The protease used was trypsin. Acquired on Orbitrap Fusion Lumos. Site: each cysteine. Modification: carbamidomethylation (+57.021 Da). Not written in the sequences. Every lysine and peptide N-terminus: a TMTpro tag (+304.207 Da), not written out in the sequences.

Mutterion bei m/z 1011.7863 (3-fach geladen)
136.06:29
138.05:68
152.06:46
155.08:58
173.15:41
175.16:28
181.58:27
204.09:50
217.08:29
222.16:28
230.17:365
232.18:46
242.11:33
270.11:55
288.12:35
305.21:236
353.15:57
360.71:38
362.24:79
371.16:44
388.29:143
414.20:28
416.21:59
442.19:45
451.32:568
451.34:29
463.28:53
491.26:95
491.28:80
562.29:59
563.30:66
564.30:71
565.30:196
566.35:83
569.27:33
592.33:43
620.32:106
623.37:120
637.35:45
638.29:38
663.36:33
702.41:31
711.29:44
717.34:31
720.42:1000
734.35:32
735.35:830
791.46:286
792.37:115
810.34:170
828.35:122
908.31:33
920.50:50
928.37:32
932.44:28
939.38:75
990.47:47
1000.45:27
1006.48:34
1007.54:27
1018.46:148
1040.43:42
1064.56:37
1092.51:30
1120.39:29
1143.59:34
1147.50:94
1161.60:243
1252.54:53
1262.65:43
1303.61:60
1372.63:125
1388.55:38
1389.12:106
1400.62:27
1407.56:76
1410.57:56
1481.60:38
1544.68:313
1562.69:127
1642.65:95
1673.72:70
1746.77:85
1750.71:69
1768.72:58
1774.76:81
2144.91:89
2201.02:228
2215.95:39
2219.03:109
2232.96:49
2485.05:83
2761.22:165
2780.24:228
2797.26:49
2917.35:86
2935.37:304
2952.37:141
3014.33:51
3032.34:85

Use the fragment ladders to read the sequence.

With a charge of 3+, the precursor at m/z 1011.7863 amounts to 3032.337 Da as a neutral molecule.

y series, C-terminal residue first, counted from water plus a proton (19.018):
y1 451.32: +432.30 = K(+304.21)
y2 566.35: +115.03 = D
y3 623.37: +57.02 = G
y4 720.42: +97.05 = P
y5 791.46: +71.04 = A
y6 920.50: +129.04 = E
y7 1007.54: +87.04 = S
y8 1064.56: +57.02 = G
y9 1161.60: +97.04 = P
y10 1262.65: +101.05 = T
y? 2144.91: +882.26 = a gap of unknown composition
Gap from the last y ion to MH+: 888.43 = a gap of unknown composition

From a start of one proton (1.007), the b ions read from the N-terminal end:
b1 362.24: +361.23 = G with the terminal +304.21
b2 491.28: +129.04 = E
b3 620.32: +129.04 = E
b4 735.35: +115.03 = D
b5 792.37: +57.02 = G
b7 1018.46: +226.09 = maybe E + P; order not shown
b8 1147.50: +129.04 = E
b9 1303.61: +156.11 = R
b? 1642.65: +339.04 = a gap of unknown composition

b 792.37 plus y 2144.91 differs from the neutral mass plus two protons by 97.07 = P
b 1018.46 plus y 2144.91 differs from the neutral mass plus two protons by 129.02 = E
b 1642.65 plus y 1262.65 differs from the neutral mass plus two protons by 129.05 = E

Sequence with mass gaps: GEEDGPEER[339.04 Da]ETPGSEAPGDK.

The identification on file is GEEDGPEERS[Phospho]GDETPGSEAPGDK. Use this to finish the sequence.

S[Phospho]GD weighs 339.047, for the gap of 339.04.
Peptide mass: 3032.338 Da (calculated).

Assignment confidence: 0.95
Ions assigned: 155.08 (internal GP), 217.08 (internal SE), 242.11 (internal PGS), 270.11 (internal DGP), 288.12 (internal SEA), 305.21 (tag ion), 360.71 (y4²⁺), 362.24 (b1), 371.16 (internal PGSE), 442.19 (internal PGSEA), 451.32 (y1), 463.28 (a2), 491.28 (b2), 566.35 (y2), 592.33 (a3), 620.32 (b3), 623.37 (y3), 702.41 (y4-H2O), 717.34 (b4-H2O), 720.42 (y4), 735.35 (b4), 791.46 (y5), 792.37 (b5), 920.50 (y6), 990.47 (a7), 1000.45 (b7-H2O), 1007.54 (y7), 1018.46 (b7), 1064.56 (y8), 1143.59 (y9-H2O), 1147.50 (b8), 1161.60 (y9), 1262.65 (y10), 1303.61 (b9), 1372.63 (b10-H3PO4), 1544.68 (b12-H3PO4), 1642.65 (b12), 1673.72 (b13-H3PO4), 1774.76 (b14-H3PO4), 2144.91 (y17), 2201.02 (y19-H3PO4), 2215.95 (b19-H3PO4), 2485.05 (b22-H3PO4)